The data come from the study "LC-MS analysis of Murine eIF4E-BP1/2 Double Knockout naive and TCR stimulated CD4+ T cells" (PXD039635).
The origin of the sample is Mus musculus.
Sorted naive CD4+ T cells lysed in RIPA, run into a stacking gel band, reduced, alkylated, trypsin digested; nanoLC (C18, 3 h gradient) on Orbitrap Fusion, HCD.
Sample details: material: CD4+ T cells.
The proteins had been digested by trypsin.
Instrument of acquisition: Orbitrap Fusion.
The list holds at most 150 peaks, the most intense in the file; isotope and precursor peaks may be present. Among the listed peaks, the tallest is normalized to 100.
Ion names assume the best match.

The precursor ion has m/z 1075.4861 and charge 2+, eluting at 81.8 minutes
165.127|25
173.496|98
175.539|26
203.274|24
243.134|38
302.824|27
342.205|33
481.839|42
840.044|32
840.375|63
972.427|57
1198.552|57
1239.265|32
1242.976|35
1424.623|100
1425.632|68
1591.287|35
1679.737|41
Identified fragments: 342.205 = b3; 840.375 = y15^2; 972.427 = y8; 1424.623 = y12; 1425.632 = y12 iso1; 1679.737 = y15
ID: DILEPSAPEPEPEC[Carboxymethyl]FGSFK [60%]